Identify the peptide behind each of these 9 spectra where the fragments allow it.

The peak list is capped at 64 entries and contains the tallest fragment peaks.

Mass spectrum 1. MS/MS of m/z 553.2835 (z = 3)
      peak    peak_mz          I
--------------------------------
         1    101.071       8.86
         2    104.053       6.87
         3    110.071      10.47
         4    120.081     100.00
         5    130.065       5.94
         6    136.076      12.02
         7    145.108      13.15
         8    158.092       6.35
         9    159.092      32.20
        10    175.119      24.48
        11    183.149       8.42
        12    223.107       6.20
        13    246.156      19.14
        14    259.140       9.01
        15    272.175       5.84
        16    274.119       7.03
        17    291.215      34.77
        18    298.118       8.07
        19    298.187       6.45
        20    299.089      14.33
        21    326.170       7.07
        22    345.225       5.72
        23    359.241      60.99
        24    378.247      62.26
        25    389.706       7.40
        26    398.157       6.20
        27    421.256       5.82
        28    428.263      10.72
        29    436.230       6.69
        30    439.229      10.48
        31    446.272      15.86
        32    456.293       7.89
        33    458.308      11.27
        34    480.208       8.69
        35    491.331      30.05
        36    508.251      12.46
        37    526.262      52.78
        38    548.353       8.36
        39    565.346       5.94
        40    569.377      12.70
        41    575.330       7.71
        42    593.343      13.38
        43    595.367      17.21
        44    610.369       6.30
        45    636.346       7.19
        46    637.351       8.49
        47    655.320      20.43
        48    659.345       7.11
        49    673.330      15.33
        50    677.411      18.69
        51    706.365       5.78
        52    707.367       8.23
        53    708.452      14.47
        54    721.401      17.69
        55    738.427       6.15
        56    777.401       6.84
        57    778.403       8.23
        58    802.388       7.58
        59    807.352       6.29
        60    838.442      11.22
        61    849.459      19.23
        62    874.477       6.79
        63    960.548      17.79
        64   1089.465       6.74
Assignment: unassigned

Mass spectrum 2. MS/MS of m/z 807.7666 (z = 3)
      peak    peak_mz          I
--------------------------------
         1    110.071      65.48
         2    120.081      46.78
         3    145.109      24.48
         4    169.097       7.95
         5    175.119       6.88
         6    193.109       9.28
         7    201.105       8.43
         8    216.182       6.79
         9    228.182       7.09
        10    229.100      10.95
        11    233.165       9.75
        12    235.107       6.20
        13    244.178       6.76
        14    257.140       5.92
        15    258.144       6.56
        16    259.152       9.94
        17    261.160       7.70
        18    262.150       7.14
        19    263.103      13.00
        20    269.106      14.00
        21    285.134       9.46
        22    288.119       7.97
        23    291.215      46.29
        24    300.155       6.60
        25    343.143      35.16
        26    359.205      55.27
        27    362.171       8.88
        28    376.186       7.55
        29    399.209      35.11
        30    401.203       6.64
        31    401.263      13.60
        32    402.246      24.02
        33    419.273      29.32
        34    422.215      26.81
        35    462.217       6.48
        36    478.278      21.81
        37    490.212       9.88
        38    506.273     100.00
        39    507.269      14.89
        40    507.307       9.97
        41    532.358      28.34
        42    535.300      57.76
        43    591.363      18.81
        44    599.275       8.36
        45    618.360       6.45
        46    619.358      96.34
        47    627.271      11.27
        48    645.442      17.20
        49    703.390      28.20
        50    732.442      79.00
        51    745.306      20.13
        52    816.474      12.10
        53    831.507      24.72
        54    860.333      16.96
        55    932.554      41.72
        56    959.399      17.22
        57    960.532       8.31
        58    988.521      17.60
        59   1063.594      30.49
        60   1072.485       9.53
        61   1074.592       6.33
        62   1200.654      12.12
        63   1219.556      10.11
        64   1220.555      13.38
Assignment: [iTRAQ4plex]-VDFILPMNFHMTGELLQK[iTRAQ4plex], very strong
Explained intensity: 72%
Protein: Serine protease inhibitor Kazal-type 8 (Spink8, Q09TK9)
Position in protein: 22-39
Organism: Mus musculus
Matched peaks: 110.07: Imm-H; 120.08: Imm-F; 145.11: intact tag; 201.11: PM-CO internal; 216.18: a1; 229.10: PM internal; 233.17: FI-CO internal; 235.11: DF-CO internal; 244.18: b1; 257.14: FH-CO internal; 261.16: FI internal; 263.10: DF internal; 269.11: HM internal; 285.13: FH internal; 288.12: TGE internal; 291.22: y1; 300.16: GEL internal; 343.14: PMN internal; 359.21: b2; 376.19: DFI internal; 401.20: TGEL internal; 401.26: y2-H2O; 402.25: y2-NH3; 419.27: y2; 478.28: a3; 490.21: PMNF internal; 506.27: b3; 532.36: y3; 591.36: a4; 619.36: b4; 627.27: PMNFH internal; 645.44: y4; 732.44: b5; 831.51: y6; 932.55: y7; 960.53: b7; 1063.59: y8; 1200.65: y9

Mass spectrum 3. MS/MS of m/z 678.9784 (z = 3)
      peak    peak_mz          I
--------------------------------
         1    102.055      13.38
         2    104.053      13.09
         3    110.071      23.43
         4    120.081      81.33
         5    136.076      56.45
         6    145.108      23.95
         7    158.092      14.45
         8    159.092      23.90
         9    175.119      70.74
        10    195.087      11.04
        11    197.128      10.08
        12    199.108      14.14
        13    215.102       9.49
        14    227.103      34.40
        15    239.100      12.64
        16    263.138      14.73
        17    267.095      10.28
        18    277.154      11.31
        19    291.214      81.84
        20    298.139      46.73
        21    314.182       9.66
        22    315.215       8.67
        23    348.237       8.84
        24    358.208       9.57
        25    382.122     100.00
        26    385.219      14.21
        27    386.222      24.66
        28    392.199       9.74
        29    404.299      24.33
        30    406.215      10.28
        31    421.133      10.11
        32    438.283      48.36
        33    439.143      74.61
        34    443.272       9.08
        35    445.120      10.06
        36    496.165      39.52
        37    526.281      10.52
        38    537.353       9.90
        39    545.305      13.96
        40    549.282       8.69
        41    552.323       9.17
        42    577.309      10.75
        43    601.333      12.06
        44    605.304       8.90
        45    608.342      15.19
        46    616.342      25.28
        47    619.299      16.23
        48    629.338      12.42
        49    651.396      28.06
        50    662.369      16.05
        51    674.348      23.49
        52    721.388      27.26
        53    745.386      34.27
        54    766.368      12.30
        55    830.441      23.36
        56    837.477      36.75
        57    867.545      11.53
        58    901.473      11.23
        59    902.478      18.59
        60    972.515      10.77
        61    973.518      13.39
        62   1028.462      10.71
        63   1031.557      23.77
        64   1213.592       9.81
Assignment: [iTRAQ4plex]-GITEEAMMDFFNAQMR, very strong
Explained intensity: 23%
Protein: Splicing factor U2AF 65 kDa subunit (U2af2, P26369)
Position in protein: 159-174
Organism: Mus musculus
Matched peaks: 102.06: Imm-E; 104.05: Imm-M; 120.08: Imm-F; 145.11: intact tag; 158.09: y1-NH3; 175.12: y1; 315.22: b2; 545.31: b4; 619.30: y5; 674.35: b5; 745.39: b6; 766.37: y6; 1028.46: y8

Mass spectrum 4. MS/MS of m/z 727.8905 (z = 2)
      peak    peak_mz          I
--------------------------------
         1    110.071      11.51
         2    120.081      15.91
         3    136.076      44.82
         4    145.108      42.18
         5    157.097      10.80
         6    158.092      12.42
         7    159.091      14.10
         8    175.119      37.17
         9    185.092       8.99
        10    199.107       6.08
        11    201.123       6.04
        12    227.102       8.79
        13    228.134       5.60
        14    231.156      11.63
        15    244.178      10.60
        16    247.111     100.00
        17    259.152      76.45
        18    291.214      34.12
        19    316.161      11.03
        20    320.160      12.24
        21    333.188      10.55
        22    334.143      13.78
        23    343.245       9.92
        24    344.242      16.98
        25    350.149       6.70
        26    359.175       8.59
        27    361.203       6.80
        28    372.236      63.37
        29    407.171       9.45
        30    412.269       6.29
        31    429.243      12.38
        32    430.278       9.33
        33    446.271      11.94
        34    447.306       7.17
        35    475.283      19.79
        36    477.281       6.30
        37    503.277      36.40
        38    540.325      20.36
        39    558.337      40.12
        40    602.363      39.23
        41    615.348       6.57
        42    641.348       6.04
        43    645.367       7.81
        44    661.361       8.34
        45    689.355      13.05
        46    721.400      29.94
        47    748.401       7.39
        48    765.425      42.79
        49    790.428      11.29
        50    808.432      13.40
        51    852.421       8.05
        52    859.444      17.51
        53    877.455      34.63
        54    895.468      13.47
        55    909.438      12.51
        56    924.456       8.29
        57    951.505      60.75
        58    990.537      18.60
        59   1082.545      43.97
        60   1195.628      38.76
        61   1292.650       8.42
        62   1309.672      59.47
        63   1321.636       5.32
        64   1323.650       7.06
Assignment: [iTRAQ4plex]-NLMWYGVLGTR at M+1, very strong
Explained intensity: 56%
Protein: Diacylglycerol kinase eta (Dgkh, D3YXJ0)
Position in protein: 796-806
Organism: Mus musculus
Matched peaks: 136.08: Imm-Y; 145.11: intact tag; 157.10: GV internal; 158.09: y1-NH3; 159.09: Imm-W; 175.12: y1; 231.16: a1; 259.15: b1; 316.16: y3-NH3; 320.16: YGV internal; 333.19: y3; 344.24: a2; 350.15: WY internal; 372.24: b2; 407.17: WYG internal; 429.24: y4-NH3; 446.27: y4; 475.28: a3; 503.28: b3; 602.36: y6; 661.36: a4; 689.36: b4; 748.40: y7-NH3; 765.43: y7; 852.42: b5; 909.44: b6; 951.51: y8; 1082.55: y9; 1195.63: y10

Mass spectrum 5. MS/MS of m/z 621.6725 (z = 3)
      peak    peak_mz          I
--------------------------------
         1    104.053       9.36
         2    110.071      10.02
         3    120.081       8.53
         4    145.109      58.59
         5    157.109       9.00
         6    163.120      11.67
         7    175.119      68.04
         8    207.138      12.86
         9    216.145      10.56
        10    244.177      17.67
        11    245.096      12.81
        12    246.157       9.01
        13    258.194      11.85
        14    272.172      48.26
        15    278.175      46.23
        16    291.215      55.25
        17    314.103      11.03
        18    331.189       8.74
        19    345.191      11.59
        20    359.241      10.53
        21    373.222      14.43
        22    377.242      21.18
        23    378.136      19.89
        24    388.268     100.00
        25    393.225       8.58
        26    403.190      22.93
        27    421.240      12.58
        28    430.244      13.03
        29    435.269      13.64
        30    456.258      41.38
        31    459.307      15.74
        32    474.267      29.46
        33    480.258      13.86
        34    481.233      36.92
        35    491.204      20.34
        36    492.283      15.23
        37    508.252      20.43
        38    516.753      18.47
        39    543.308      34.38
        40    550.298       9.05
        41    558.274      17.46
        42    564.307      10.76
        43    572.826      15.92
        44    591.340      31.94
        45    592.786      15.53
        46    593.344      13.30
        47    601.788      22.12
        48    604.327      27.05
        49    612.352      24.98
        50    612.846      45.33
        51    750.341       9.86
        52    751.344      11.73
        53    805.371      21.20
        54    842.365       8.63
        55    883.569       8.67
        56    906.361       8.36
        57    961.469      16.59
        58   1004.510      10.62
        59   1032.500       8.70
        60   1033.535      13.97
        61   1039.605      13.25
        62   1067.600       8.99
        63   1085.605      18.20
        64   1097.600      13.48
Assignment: [iTRAQ4plex]-RC[Carbamidomethyl]TGGEVGATSALAPK[iTRAQ4plex], moderate
Matched peaks: 145.11: intact tag; 291.22: y1; 388.27: y2; 403.19: b6++; 459.31: y3; 481.23: b8++; 516.75: b9++; 558.27: b10-H2O++; 601.79: b11-H2O++; 805.37: b6; 961.47: b8; 1004.51: a9; 1032.50: b9

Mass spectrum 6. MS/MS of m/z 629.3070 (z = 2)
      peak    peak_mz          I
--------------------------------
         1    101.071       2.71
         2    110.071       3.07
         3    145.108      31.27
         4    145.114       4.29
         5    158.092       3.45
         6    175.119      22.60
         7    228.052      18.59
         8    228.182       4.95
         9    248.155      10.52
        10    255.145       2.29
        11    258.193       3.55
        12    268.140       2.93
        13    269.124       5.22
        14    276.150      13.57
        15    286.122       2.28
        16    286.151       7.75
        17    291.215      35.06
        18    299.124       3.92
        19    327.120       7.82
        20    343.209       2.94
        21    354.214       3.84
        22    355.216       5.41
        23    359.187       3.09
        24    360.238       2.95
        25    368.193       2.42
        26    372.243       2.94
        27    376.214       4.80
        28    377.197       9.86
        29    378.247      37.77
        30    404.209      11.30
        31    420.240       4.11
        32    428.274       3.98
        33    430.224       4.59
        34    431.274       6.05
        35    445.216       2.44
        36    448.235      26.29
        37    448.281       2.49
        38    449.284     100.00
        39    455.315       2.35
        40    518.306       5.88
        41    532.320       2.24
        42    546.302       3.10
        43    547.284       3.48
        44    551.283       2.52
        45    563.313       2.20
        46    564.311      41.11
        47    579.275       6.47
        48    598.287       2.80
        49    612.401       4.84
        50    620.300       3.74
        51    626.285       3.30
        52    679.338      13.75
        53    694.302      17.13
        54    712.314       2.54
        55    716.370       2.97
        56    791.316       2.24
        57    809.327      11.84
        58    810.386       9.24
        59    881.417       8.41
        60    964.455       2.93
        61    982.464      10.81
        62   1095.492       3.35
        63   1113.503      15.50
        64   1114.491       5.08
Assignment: [iTRAQ4plex]-MTAMDN[Deamidated]ASK[iTRAQ4plex], very strong
Explained intensity: 69%
Protein: ATP synthase F(1) complex subunit gamma, mitochondrial (Atp5f1c, Q91VR2)
Position in protein: 254-262
Organism: Mus musculus
Matched peaks: 145.11: intact tag; 248.16: a1; 276.15: b1; 291.22: y1; 359.19: b2-H2O; 360.24: y2-H2O; 377.20: b2; 378.25: y2; 420.24: a3; 430.22: b3-H2O; 431.27: y3-H2O; 448.24: b3; 449.28: y3; 546.30: y4-H2O; 547.28: y4-NH3; 551.28: a4; 564.31: y4; 579.28: b4; 620.30: parent-H2O++; 679.34: y5; 694.30: b5; 791.32: b6-H2O; 809.33: b6; 810.39: y6; 881.42: y7; 964.46: y8-H2O; 982.46: y8

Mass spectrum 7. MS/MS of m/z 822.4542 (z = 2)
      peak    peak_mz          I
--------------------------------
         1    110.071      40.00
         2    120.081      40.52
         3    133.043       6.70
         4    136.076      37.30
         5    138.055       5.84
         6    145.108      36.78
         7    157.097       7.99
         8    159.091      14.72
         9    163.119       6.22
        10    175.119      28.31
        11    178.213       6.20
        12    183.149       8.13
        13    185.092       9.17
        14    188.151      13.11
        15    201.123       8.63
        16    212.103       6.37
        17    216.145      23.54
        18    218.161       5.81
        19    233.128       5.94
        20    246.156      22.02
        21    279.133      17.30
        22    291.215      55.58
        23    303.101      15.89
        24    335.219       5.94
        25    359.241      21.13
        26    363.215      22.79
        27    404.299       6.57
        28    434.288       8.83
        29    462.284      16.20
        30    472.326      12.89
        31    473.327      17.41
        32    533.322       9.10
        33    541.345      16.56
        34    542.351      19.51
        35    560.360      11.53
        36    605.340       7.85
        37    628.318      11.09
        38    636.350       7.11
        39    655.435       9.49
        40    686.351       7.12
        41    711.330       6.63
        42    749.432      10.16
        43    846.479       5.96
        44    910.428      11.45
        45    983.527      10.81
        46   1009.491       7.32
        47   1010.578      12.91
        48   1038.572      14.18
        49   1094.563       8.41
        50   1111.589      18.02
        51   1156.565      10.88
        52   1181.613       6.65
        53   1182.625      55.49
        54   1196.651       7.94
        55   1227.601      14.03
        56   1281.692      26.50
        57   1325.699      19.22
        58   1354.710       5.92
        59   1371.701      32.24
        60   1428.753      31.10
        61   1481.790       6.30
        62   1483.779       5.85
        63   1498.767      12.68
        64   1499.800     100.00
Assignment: [iTRAQ4plex]-AFVAQLLEWEK[iTRAQ4plex] and a sodium ion in place of a proton (+21.982 Da), position not fixed by the fragments, strong
Protein: Serine/threonine/tyrosine interacting-like 1 (Styxl1, Q9DAR2)
Position in protein: 296-306
Organism: Mus musculus
Matched peaks: 120.08: Imm-F; 145.11: intact tag; 159.09: Imm-W; 188.15: a1; 216.15: b1; 291.22: y1; 335.22: a2; 363.22: b2; 434.29: a3; 462.28: b3; 533.32: b4; 983.53: y6; 1010.58: a8; 1038.57: b8; 1094.56: y7-NH3; 1111.59: y7; 1182.63: y8; 1281.69: y9; 1428.75: y10

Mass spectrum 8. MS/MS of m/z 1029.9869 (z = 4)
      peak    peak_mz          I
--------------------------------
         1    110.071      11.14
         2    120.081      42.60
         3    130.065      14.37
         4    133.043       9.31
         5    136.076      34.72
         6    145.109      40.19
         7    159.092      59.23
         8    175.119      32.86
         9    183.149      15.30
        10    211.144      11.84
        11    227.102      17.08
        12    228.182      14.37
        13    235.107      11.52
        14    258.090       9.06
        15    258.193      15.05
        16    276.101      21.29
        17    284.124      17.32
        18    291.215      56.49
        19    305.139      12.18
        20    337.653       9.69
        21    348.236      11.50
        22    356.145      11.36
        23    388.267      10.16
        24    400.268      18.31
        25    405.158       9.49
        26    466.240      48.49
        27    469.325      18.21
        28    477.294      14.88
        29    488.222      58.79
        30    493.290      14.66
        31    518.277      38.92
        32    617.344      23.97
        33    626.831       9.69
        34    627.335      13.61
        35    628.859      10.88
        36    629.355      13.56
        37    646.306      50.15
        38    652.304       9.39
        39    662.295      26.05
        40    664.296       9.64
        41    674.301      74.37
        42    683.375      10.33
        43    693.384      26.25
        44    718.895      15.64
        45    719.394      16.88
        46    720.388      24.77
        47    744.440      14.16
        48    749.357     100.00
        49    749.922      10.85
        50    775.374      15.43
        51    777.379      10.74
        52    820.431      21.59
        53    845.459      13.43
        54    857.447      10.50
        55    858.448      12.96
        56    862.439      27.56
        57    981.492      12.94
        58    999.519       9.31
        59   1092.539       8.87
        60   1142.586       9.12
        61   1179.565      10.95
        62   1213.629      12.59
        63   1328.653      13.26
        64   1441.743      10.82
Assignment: [iTRAQ4plex]-DNNWPPLPSWC[Carbamidomethyl]PVK[iTRAQ4plex]PC[Carbamidomethyl]FYQDFSTEIPADYQR at M+1, strong
Explained intensity: 50%
Protein: Secretory carrier-associated membrane protein 2 (Scamp2, Q9ERN0)
Position in protein: 117-147
Organism: Mus musculus
Matched peaks: 120.08: Imm-F; 133.04: Imm-C(cam); 136.08: Imm-Y; 145.11: intact tag; 159.09: Imm-W; 175.12: y1; 284.12: PAD internal; 405.16: PC[Carbamidomethyl]F internal; 466.24: y3; 469.33: PVK[iTRAQ4plex] internal; 488.22: b3; 629.36: C[Carbamidomethyl]PVK[iTRAQ4plex] internal; 646.31: a4; 652.30: y5; 674.30: b4; 749.36: y6; 862.44: y7; 981.49: b7; 1092.54: y9; 1179.57: y10

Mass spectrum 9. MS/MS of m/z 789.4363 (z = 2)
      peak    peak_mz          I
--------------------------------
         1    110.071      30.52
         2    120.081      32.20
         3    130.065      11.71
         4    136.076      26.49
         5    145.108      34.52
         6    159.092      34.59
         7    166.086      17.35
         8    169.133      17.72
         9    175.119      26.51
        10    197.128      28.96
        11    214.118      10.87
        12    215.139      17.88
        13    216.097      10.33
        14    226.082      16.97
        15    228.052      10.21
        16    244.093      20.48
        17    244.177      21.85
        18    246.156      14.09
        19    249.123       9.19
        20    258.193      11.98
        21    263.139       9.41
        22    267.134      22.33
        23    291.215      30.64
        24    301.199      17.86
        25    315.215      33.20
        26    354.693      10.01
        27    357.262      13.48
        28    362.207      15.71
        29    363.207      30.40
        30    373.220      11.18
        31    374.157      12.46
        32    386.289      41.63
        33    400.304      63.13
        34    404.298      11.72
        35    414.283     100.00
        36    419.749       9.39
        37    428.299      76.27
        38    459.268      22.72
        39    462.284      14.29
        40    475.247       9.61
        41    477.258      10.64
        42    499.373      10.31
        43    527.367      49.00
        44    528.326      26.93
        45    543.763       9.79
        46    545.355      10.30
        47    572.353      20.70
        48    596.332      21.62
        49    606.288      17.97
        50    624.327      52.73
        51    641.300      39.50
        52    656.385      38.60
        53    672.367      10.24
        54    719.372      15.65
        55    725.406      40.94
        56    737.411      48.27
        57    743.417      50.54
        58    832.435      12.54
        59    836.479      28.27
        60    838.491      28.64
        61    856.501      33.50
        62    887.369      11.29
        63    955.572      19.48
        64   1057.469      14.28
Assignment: [iTRAQ4plex]-VIGNQSLVNELTF, very strong
Explained intensity: 35%
Protein: Delta(3,5)-Delta(2,4)-dienoyl-CoA isomerase, mitochondrial (Ech1, O35459)
Position in protein: 214-226
Organism: Mus musculus
Matched peaks: 120.08: Imm-F; 145.11: intact tag; 166.09: y1; 244.18: b1; 249.12: y2-H2O; 267.13: y2; 357.26: b2; 362.21: y3-H2O; 386.29: a3; 414.28: b3; 528.33: b4; 656.39: b5; 725.41: b6-H2O; 743.42: b6; 838.49: b7-H2O; 856.50: b7; 955.57: b8

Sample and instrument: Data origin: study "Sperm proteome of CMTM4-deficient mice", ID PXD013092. The sample was obtained from Mus musculus. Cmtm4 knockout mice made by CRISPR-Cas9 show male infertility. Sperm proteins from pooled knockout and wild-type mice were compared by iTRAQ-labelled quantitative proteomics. Experimental condition: material: sperm; itraq mix: Cmtm4 knockout and wild type. The peptides result from digestion with trypsin. MS instrument: Q Exactive.